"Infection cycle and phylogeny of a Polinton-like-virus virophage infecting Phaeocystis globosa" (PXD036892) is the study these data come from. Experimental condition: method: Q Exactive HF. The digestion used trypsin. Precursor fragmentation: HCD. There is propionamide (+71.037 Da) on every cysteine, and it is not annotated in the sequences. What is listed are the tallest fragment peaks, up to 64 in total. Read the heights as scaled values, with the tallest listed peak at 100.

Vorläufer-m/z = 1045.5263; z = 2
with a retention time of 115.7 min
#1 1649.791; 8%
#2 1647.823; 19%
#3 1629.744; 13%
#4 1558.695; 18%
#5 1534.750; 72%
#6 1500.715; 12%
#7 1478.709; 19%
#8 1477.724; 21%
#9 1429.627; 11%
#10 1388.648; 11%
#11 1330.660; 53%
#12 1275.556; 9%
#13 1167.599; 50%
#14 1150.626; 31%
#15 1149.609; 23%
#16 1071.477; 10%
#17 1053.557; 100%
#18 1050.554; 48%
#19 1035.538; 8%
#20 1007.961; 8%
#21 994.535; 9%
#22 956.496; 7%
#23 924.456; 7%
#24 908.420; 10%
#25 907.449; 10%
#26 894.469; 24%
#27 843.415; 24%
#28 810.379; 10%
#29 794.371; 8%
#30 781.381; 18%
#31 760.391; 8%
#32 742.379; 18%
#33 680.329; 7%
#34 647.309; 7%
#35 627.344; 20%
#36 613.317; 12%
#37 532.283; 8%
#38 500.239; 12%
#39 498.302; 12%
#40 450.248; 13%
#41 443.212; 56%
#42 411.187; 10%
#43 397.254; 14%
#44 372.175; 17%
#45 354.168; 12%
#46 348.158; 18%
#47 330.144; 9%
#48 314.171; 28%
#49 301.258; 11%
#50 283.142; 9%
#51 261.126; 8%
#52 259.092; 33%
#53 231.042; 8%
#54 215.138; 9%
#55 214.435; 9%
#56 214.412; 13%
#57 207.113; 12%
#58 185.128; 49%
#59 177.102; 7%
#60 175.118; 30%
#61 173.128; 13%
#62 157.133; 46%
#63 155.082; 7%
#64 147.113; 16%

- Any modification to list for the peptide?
  Nope.

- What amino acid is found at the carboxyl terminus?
  Lysine (K)

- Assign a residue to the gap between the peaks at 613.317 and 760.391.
  The step is 147.074; phenylalanine (F) has residue mass 147.068 and matches it.

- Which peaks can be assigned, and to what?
  - y1 +K, 147.113
- y3 +HL, 397.254
- y4 +T, 498.302
- y5 +E, 627.344
- y6 +D, 742.379
- y7 +T, 843.415
- y8 +L, 956.496
- y9 +P, 1053.557
- y10 +N, 1167.599
- y11 +Y, 1330.660
- y12 +F, 1477.724
- y13 +G, 1534.750
- y14 +L, 1647.823
- b2 +AI, 185.128
- b3 +E, 314.171
- b4 +E, 443.212
- b6 +LG, 613.317
- b7 +F, 760.391
- y9-H2O, 1035.538
- a2, 157.133
- internal-LT, 215.138
- internal-EE, 259.092
- internal-IEE-H2O, 354.168
- internal-IEE, 372.175

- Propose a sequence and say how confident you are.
  AIEELGFYNPLTDETHLK (prob. 0.99)

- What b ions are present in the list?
  b2, b3, b4, b6 and b7.

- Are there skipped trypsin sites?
  There are none.

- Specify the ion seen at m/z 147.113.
  The peak at m/z 147.113 comes from y1, that is, the last residue (K), charge 1+.